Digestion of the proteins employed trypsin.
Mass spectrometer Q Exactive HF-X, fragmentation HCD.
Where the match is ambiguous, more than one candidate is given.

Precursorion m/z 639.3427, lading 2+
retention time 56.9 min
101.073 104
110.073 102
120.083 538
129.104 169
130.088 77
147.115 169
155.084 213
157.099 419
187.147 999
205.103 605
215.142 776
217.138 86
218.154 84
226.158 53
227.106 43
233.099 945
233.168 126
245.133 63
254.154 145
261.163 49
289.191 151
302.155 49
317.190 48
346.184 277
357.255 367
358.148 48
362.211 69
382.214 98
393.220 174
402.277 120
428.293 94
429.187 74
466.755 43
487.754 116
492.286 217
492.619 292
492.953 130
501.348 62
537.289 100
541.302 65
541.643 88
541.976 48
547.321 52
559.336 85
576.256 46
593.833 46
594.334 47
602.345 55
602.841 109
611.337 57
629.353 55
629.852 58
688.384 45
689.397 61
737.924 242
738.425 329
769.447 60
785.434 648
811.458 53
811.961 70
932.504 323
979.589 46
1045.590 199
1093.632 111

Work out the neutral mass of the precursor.
Neutral mass = 2 × (m/z − 1.00728) = 1276.671 Da.

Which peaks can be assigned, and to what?
- y1 +K, 147.115
- y3 +PL, 357.255
- y4 +A, 428.293
- y5 +M, 559.336
- y6 +E, 688.384
- y7 +P, 785.434
- y7^2, 393.220
- y8 +F, 932.504
- y8^2, 466.755
- y9 +I, 1045.590
- b2 +TM, 233.099
- b3 +I, 346.184
- y1-H2O, 129.104
- y1-NH3, 130.088
- a2, 205.103
- int(MI-CO), 217.138
- int(PE), 227.106
- int(IF-CO), 233.168
- int(MI), 245.133
- int(IF), 261.163
- int(PEM), 358.148
- int(PEMA), 429.187
- F immonium, 120.083

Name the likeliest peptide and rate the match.
1) TMIFPEMAPLK, confident

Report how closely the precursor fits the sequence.
m/z calculated: 639.3353. Resulting error: +11.6 ppm.

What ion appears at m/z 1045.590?
For m/z 1045.590, the assignment is y9: the last 9 residues (IFPEMAPLK), charge 1+.

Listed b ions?
b2 and b3.

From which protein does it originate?
ABC membrane transporter (ATP-binding protein) required for cytochrome bb' function (cydD, A0A2X0SF69, Brochothrix thermosphacta), residues 332 to 342 (not unique: other genes encoding it, 1).